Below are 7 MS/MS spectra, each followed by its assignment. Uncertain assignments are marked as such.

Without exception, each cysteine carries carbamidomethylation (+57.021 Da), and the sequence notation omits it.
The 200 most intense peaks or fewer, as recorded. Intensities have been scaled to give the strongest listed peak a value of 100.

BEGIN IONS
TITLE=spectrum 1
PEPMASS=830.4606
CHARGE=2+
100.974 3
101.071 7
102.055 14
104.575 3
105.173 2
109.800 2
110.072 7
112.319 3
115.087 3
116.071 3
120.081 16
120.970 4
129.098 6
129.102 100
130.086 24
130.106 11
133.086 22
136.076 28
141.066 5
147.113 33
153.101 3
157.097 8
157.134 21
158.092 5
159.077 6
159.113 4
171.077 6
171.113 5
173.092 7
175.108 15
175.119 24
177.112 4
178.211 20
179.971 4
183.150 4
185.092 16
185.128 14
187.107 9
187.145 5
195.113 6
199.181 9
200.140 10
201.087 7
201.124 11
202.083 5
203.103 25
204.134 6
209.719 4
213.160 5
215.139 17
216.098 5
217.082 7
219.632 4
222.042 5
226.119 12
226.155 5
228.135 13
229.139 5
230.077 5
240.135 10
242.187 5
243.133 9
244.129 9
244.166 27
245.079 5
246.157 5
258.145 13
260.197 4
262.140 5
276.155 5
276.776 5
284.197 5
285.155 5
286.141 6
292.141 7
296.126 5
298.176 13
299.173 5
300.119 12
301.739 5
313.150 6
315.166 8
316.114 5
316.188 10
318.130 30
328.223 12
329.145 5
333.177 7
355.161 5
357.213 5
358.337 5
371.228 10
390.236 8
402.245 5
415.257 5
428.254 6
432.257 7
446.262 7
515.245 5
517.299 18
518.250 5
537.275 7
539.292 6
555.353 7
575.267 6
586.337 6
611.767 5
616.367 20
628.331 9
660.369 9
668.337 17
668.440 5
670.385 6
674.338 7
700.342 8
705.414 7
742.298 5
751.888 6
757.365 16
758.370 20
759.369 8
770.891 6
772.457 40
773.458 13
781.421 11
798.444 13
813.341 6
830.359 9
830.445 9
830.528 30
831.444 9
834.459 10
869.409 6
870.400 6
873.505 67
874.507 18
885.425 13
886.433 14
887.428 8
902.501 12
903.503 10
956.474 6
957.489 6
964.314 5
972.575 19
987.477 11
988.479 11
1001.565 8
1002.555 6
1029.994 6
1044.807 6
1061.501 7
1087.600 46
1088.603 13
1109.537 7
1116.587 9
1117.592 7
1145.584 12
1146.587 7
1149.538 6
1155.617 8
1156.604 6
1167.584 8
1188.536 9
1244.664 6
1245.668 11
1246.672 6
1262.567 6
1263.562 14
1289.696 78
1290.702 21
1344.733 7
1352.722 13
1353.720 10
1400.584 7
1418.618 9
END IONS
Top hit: not identified

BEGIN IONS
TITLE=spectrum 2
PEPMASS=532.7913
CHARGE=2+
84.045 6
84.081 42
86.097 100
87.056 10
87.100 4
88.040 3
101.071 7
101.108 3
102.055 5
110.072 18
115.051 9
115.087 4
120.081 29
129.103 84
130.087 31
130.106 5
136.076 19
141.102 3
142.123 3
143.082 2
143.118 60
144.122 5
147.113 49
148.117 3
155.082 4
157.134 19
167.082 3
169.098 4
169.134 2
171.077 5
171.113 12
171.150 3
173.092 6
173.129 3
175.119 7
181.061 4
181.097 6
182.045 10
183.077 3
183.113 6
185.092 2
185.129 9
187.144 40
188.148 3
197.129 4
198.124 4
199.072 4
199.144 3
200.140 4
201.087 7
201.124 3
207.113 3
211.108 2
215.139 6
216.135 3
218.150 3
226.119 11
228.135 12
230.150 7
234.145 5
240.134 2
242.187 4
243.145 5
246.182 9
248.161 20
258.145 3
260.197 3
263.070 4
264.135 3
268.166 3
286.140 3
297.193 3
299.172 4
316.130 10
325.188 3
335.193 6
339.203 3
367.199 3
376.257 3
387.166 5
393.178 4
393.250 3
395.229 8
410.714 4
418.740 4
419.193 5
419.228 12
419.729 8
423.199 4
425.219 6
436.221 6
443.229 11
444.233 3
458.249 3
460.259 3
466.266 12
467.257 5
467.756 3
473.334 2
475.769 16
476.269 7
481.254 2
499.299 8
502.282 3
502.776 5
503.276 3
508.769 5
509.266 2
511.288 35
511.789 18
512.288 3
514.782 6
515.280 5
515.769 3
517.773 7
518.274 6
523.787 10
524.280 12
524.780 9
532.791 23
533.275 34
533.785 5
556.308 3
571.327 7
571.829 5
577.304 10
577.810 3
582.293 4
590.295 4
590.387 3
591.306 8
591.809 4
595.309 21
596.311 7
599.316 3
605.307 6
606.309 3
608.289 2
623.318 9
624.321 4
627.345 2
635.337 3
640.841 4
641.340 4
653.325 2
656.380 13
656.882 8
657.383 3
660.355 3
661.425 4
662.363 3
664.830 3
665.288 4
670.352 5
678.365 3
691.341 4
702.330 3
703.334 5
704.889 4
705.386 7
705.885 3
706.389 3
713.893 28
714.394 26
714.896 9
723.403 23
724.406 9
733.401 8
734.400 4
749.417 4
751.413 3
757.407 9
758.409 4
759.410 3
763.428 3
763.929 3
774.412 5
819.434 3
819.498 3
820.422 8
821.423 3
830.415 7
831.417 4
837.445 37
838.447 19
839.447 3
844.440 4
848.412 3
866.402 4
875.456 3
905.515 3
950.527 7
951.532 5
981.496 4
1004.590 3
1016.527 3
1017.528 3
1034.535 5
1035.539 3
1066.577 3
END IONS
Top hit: (ac)-ALNKEAFTK at M+1 [90%]
Theoretical neutral mass: 1062.5710 Da
Peak labels: 84.045 immonium E-H2O, 84.081 immonium K-NH3, 86.097 immonium L/I, 87.056 immonium N, 87.100 immonium L/I 13C, 101.108 immonium K, 102.055 immonium E, 120.081 immonium F, 129.103 y1-H2O, 130.087 y1-NH3, 130.106 y1-H2O 13C, 147.113 y1, 148.117 y1 13C, 199.144 a2, 230.150 y2-H2O, 248.161 y2, 395.229 y3, 410.714 y7-NH3++, 419.228 y7++, 419.729 y7++ 13C, 443.229 internal-NKEA, 444.233 internal-NKEA 13C, 466.266 y4, 467.257 y8-NH3++, 467.756 y8-NH3++ 13C, 475.769 y8++, 476.269 y8++ 13C, 577.304 y5-H2O, 595.309 y5, 596.311 y5 13C, 723.403 y6, 724.406 y6 13C, 819.434 y7-H2O, 820.422 y7-NH3, 821.423 y7-NH3 13C, 837.445 y7, 838.447 y7 13C, 839.447 y7 13C2, 950.527 y8, 951.532 y8 13C

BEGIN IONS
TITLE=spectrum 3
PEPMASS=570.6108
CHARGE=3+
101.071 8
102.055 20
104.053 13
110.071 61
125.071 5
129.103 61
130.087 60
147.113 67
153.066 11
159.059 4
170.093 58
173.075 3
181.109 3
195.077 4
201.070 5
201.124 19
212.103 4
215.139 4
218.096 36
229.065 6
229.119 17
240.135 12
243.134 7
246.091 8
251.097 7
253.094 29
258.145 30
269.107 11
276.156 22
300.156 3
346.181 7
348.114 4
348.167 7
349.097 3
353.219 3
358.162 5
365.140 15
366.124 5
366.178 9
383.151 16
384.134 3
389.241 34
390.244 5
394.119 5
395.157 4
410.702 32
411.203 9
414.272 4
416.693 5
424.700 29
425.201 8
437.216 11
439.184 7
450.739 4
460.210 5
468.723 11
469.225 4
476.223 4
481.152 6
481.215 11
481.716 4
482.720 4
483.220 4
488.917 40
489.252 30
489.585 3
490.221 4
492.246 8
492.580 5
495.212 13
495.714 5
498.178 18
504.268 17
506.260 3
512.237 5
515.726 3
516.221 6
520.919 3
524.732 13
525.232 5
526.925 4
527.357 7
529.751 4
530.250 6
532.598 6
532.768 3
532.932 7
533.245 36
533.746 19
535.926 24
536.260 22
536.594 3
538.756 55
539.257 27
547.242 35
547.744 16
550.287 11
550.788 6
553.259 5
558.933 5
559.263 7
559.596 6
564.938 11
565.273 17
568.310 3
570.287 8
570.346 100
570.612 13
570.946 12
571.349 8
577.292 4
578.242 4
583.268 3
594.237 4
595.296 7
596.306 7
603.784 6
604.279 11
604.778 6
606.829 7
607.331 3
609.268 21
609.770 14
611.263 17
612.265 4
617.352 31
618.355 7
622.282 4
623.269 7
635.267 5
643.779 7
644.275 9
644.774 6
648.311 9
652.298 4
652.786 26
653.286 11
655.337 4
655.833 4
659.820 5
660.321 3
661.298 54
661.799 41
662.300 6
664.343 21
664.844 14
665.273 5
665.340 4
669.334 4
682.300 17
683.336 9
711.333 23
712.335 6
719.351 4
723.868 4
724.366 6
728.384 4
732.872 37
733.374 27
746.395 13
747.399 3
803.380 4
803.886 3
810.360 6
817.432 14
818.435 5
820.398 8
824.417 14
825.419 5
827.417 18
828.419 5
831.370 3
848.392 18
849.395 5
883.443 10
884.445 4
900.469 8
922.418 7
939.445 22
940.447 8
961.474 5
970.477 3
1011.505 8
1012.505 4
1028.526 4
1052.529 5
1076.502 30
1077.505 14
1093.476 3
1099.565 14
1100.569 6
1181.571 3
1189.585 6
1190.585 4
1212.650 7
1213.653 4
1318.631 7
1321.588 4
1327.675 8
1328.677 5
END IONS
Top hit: no reliable match

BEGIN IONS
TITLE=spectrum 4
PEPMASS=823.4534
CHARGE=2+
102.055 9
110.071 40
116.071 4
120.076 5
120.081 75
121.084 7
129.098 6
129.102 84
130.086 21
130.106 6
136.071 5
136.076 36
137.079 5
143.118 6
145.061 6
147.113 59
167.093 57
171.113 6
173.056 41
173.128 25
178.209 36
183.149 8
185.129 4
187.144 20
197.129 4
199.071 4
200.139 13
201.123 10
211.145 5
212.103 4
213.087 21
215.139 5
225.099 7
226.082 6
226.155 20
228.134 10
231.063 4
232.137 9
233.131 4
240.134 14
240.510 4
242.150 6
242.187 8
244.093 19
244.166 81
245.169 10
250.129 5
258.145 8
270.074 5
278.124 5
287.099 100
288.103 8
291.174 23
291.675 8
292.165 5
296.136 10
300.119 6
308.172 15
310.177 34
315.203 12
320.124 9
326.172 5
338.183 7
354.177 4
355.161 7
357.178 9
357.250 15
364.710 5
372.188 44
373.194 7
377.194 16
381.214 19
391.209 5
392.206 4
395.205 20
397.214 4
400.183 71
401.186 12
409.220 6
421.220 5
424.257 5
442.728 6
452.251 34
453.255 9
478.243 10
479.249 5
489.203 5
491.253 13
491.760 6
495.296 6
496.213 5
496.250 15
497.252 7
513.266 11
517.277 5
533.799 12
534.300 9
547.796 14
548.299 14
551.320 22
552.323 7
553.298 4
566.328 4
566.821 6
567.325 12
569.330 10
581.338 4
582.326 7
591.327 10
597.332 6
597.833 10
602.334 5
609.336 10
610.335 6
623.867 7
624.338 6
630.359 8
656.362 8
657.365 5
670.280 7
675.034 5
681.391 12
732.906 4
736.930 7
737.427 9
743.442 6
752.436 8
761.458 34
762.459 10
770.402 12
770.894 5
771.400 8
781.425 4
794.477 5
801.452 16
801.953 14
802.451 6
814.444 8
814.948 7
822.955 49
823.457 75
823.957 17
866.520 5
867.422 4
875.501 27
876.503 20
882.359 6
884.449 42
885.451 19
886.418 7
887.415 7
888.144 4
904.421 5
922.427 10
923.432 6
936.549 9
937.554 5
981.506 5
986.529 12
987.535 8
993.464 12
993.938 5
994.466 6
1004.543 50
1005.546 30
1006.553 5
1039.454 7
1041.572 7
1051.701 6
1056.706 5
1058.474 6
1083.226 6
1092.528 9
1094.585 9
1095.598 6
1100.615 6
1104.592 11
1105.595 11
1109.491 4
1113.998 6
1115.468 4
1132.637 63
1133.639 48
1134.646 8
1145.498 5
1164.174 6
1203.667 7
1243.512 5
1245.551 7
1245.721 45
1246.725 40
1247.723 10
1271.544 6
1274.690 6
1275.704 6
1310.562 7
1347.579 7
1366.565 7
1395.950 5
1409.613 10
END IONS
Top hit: (ac)-EN(deam)ILKENPIVAAYK at M+1 [90%]
Theoretical neutral mass: 1643.8770 Da
Peak labels: 102.055 immonium E, 129.102 y1-H2O, 130.086 y1-NH3, 130.106 y1-H2O 13C, 136.076 immonium Y, 137.079 immonium Y 13C, 147.113 y1, 242.150 internal-VAA, 292.165 y2-H2O, 310.177 y2, 354.177 internal-KEN-H2O, 372.188 internal-KEN, 373.194 internal-KEN 13C, 381.214 y3, 424.257 internal-NPIV, 442.728 b7++, 452.251 y4, 453.255 y4 13C, 491.253 b8++, 491.760 b8++ 13C, 547.796 b9++, 548.299 b9++ 13C, 551.320 y5, 552.323 y5 13C, 566.821 y10++, 567.325 y10++ 13C, 597.332 b10++, 597.833 b10++ 13C, 737.427 y13++, 761.458 y7, 762.459 y7 13C, 770.402 b6, 771.400 b6 13C, 814.444 prec-NH3++, 814.948 prec-NH3++ 13C, 822.955 prec++, 823.457 prec++ 13C, 823.957 prec++ 13C2, 867.422 b7-NH3, 875.501 y8, 876.503 y8 13C, 884.449 b7, 885.451 b7 13C, 981.506 b8, 986.529 y9-H2O, 987.535 y9-H2O 13C, 1004.543 y9, 1005.546 y9 13C, 1006.553 y9 13C2, 1094.585 b9, 1095.598 b9 13C, 1132.637 y10, 1133.639 y10 13C, 1134.646 y10 13C2, 1245.721 y11, 1246.725 y11 13C, 1247.723 y11 13C2

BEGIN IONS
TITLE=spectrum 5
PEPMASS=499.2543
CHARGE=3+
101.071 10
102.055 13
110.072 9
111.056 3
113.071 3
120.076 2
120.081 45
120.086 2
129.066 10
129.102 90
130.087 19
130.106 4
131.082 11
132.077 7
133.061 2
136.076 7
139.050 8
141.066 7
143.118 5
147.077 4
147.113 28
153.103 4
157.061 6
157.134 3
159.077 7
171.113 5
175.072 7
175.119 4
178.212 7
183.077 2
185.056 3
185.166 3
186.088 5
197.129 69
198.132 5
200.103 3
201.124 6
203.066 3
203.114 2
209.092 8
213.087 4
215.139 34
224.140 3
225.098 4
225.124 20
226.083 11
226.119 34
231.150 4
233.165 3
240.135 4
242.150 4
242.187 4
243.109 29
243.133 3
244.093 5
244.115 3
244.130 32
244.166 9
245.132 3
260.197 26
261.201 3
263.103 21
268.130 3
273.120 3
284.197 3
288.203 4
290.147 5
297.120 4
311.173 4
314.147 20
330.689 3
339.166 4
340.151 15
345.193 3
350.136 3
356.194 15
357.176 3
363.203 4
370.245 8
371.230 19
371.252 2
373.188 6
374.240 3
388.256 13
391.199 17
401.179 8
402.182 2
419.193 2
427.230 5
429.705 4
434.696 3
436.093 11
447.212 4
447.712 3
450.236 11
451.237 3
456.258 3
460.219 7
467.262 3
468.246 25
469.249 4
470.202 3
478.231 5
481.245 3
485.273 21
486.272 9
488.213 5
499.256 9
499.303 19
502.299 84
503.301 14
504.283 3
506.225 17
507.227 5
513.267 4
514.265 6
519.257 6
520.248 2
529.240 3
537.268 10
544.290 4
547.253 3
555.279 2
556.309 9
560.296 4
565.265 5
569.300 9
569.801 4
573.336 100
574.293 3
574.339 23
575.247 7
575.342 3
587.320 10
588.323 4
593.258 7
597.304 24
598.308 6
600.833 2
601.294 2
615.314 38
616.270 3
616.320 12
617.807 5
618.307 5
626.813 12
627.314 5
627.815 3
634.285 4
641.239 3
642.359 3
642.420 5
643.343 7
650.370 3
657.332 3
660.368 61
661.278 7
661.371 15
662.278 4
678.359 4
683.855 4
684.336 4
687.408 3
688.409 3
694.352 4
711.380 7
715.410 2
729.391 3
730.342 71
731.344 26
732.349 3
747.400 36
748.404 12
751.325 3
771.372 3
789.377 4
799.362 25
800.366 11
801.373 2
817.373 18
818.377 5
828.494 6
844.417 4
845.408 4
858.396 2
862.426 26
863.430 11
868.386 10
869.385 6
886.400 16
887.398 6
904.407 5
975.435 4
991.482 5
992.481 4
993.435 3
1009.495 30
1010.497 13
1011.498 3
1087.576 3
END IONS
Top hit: ELDKFN(deam)SSANQLK at M+1 [99%]
Theoretical neutral mass: 1493.7362 Da
Peak labels: 101.071 immonium Q, 102.055 a1, 120.081 immonium F, 129.102 y1-H2O, 130.087 y1-NH3, 130.106 y1-H2O 13C, 131.082 internal-SA-CO, 141.066 internal-SA-H2O, 147.077 internal-SS-CO, 147.113 y1, 157.061 internal-SS-H2O, 159.077 internal-SA, 175.072 internal-SS, 185.056 internal-N(deam)S-H2O, 186.088 internal-AN, 203.066 internal-N(deam)S, 215.139 a2, 225.124 b2-H2O, 242.150 internal-QL, 242.187 y2-H2O, 243.109 internal-NQ, 243.133 b2, 244.115 internal-NQ 13C, 244.130 internal-DK, 245.132 internal-DK 13C, 260.197 y2, 261.201 y2 13C, 263.103 internal-FN(deam), 273.120 internal-SAN, 314.147 internal-ANQ, 330.689 y6++, 340.151 b3-H2O, 350.136 internal-FN(deam)S, 356.194 internal-NQL, 370.245 y3-H2O, 371.230 y3-NH3, 371.252 y3-H2O 13C, 388.256 y3, 391.199 internal-DKF, 401.179 internal-SANQ, 402.182 internal-SANQ 13C, 427.230 internal-ANQL, 468.246 b4-H2O, 469.249 b4-H2O 13C, 478.231 internal-KFN(deam)S, 485.273 y4-NH3, 486.272 y4-NH3 13C, 502.299 y4, 503.301 y4 13C, 504.283 internal-LDKF, 506.225 internal-DKFN(deam), 507.227 internal-DKFN(deam) 13C, 556.309 y5-NH3, 560.296 y10-H2O++, 569.300 y10++, 569.801 y10++ 13C, 573.336 y5, 574.339 y5 13C, 575.342 y5 13C2, 615.314 b5-H2O, 616.320 b5-H2O 13C, 617.807 y11-H2O++, 618.307 y11-H2O++ 13C, 626.813 y11++, 627.314 y11++ 13C, 627.815 y11++ 13C2, 642.359 y6-H2O, 643.343 y6-NH3, 660.368 y6, 661.371 y6 13C, 729.391 y7-H2O, 730.342 b6-H2O, 731.344 b6-H2O 13C, 732.349 b6-H2O 13C2, 747.400 y7, 748.404 y7 13C, 817.373 b7-H2O, 818.377 b7-H2O 13C, 844.417 y8-H2O, 845.408 y8-NH3, 862.426 y8, 863.430 y8 13C, 904.407 b8-H2O, 975.435 b9-H2O, 991.482 y9-H2O, 992.481 y9-H2O 13C, 1009.495 y9, 1010.497 y9 13C, 1011.498 y9 13C2

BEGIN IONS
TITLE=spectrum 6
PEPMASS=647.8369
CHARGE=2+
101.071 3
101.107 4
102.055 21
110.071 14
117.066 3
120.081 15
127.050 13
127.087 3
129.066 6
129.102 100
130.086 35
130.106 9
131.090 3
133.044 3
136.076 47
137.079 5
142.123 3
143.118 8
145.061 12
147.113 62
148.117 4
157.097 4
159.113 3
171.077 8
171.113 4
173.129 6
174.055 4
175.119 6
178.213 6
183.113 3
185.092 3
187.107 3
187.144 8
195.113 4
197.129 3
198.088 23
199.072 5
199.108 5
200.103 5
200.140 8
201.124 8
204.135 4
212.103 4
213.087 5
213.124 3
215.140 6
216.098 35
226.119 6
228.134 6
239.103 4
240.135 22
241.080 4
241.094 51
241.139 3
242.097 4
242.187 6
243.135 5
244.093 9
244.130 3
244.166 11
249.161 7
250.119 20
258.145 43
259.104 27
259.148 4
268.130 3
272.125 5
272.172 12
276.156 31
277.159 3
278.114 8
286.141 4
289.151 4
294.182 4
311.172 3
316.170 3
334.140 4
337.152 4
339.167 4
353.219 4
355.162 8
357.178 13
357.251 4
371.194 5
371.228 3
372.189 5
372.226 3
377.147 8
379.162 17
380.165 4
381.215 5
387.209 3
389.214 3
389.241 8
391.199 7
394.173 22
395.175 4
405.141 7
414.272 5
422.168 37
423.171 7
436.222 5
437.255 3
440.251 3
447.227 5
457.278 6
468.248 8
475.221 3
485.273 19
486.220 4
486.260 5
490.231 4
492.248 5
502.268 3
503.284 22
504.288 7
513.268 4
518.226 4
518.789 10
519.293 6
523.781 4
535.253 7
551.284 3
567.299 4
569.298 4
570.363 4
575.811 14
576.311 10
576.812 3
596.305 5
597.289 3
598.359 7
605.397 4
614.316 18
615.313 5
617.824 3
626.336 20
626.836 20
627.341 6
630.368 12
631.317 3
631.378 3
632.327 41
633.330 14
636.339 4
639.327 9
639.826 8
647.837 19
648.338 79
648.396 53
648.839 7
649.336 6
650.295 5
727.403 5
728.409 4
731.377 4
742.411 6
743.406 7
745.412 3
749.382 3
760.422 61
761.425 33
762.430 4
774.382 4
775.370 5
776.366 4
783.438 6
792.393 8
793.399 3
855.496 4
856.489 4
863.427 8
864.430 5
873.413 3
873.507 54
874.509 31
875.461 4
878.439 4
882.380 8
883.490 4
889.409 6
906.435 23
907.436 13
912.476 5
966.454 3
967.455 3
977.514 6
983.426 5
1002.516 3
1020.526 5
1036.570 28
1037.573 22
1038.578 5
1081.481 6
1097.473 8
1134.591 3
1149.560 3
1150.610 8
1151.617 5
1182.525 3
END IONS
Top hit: (ac)-TN(deam)YLKENIEK [90%]
Theoretical neutral mass: 1293.6452 Da | Error: +10.8 ppm
Peak labels: 101.107 immonium K, 102.055 immonium E, 129.102 y1-H2O, 130.086 y1-NH3, 130.106 y1-H2O 13C, 131.090 y1-NH3 13C, 136.076 immonium Y, 137.079 immonium Y 13C, 147.113 y1, 148.117 y1 13C, 200.140 internal-NI-CO, 215.140 internal-IE-CO, 216.098 internal-EN-CO, 228.134 internal-NI, 241.080 b2-H2O, 242.187 internal-LK, 243.135 internal-IE, 244.093 internal-EN, 249.161 internal-YL-CO, 258.145 y2-H2O, 259.148 y2-H2O 13C, 276.156 y2, 277.159 internal-YL, 339.167 internal-ENI-H2O, 357.178 internal-ENI, 371.228 y3-H2O, 372.189 internal-KEN, 389.241 y3, 437.255 y7++, 485.273 y4-H2O, 486.220 internal-ENIE, 486.260 y4-NH3, 503.284 y4, 504.288 y4 13C, 518.789 y8++, 519.293 y8++ 13C, 567.299 y9-H2O++, 614.316 y5-H2O, 615.313 y5-H2O 13C, 632.327 y5, 633.330 y5 13C, 647.837 prec++, 742.411 y6-H2O, 760.422 y6, 761.425 y6 13C, 762.430 y6 13C2, 855.496 y7-H2O, 856.489 y7-NH3, 873.507 y7, 874.509 y7 13C, 1036.570 y8, 1037.573 y8 13C, 1038.578 y8 13C2

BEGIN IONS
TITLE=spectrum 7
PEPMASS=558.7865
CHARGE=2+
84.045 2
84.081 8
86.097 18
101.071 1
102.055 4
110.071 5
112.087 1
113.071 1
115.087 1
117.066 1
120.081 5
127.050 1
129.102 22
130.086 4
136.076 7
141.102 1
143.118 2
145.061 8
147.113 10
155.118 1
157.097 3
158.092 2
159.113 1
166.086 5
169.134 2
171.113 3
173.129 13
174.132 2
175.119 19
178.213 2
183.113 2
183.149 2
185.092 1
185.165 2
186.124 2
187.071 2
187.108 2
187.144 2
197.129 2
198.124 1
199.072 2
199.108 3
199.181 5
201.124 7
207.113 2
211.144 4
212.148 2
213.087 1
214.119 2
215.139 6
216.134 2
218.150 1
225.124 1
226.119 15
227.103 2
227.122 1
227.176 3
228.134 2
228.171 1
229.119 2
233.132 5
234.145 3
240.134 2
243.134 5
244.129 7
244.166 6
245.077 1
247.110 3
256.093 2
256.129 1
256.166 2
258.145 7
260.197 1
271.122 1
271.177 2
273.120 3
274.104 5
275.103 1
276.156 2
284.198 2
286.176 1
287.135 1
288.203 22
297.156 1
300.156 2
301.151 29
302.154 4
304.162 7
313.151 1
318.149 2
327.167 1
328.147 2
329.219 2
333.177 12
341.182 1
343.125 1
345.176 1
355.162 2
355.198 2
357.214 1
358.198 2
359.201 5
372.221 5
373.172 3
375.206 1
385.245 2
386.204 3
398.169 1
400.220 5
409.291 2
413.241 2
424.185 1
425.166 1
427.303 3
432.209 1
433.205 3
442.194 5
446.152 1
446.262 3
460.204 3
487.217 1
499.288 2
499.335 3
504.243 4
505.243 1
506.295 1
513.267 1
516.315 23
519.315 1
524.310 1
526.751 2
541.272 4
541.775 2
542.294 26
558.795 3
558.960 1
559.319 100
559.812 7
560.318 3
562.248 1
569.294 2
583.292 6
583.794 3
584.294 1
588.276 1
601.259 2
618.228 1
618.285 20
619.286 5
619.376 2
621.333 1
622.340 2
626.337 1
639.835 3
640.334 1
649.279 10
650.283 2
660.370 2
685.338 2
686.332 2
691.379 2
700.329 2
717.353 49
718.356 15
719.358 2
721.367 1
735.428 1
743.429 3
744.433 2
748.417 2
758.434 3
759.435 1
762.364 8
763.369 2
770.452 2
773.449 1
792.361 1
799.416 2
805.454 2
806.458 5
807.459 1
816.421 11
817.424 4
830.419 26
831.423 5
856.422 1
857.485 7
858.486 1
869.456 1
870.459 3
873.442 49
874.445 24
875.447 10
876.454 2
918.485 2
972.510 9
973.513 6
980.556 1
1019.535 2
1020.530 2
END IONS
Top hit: (ac)-TVGVVNAEER at M+1 [99%]
Theoretical neutral mass: 1114.5619 Da
Peak labels: 84.045 immonium E-H2O, 102.055 immonium E, 112.087 immonium R-NH3, 158.092 y1-NH3, 175.119 y1, 215.139 a2, 225.124 b2-H2O, 243.134 b2, 256.166 internal-VGV, 287.135 y2-NH3, 300.156 b3, 304.162 y2, 433.205 y3, 487.217 y4-NH3, 504.243 y4, 505.243 y4 13C, 601.259 y5-NH3, 618.285 y5, 619.286 y5 13C, 700.329 y6-NH3, 717.353 y6, 718.356 y6 13C, 719.358 y6 13C2, 816.421 y7, 817.424 y7 13C, 856.422 y8-NH3, 873.442 y8, 874.445 y8 13C, 875.447 y8 13C2, 876.454 y8 13C3, 972.510 y9, 973.513 y9 13C

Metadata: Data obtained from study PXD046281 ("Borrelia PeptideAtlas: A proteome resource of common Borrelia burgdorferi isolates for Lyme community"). The specimen is from Borreliella burgdorferi. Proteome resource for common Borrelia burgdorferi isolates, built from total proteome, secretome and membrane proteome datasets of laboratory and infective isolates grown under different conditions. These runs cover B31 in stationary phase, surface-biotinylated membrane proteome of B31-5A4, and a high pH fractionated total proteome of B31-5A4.